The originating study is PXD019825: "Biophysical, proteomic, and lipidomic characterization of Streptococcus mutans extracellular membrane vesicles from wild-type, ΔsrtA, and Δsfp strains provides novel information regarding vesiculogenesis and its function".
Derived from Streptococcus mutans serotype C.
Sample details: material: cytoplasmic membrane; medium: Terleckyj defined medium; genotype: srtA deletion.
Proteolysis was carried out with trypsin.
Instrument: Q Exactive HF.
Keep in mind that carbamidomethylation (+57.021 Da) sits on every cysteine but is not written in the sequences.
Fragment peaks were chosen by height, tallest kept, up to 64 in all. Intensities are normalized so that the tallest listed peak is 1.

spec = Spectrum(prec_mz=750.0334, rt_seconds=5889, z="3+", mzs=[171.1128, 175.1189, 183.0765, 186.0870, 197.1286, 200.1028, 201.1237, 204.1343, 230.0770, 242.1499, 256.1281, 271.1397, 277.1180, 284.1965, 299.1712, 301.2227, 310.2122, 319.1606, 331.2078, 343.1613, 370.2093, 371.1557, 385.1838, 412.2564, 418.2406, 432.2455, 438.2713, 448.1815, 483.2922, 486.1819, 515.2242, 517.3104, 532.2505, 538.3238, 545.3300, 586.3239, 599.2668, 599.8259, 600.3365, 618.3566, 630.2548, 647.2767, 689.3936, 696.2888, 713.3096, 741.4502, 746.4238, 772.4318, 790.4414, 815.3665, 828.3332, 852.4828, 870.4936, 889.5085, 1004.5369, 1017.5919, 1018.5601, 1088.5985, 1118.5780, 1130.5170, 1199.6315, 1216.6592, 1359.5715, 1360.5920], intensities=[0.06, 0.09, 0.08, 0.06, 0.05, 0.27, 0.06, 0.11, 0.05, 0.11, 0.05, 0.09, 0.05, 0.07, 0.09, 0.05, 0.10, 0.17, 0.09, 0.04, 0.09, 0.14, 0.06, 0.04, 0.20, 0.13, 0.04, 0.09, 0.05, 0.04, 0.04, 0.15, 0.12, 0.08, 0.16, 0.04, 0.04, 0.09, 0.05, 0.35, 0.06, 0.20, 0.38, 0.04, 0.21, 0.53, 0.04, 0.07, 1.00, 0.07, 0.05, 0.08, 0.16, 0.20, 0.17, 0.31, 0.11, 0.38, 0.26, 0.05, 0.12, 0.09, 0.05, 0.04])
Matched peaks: 175.1189 [y1], 183.0765 [b2-NH3], 186.0870 [int AN], 200.1028 [b2], 201.1237 [int VT], 230.0770 [int ND], 256.1281 [int PAS], 271.1397 [b3], 331.2078 [y3], 343.1613 [int DIN], 371.1557 [int DPAS], 385.1838 [b4], 418.2406 [y4], 448.1815 [int ANFD], 515.2242 [b5-NH3], 517.3104 [y5], 532.2505 [b5], 618.3566 [y6], 630.2548 [b6-NH3], 647.2767 [b6], 689.3936 [y7], 772.4318 [y8-H2O], 790.4414 [y8], 815.3665 [b8], 889.5085 [y9], 1004.5369 [y10], 1118.5780 [y11], 1130.5170 [b11], 1359.5715 [b13]
Peptide: AQANFDPASDINDVTATVSGVR (99%)
Monoisotopic mass: 2247.0768 Da
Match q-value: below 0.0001
Source protein: Uncharacterized protein (SMU_503c, Q8DVI5)
Location: 119-140
Species: Streptococcus mutans
Observed mass: 2247.078 Da
Stretches of unproven order: A1-Q2, P7-A8, S9-I11, G20-V21
Probable co-eluting peptide: LGIQAFEPVLIDGK (2+, m/z 750.43): 171.1128 [b2], 204.1343 [y2], 284.1965 [b3], 319.1606 [y3], 412.2564 [b4], 432.2455 [y4], 483.2922 [b5], 545.3300 [y5], 741.4502 [y7], 870.4936 [y8], 1088.5985 [y10], 1216.6592 [y11]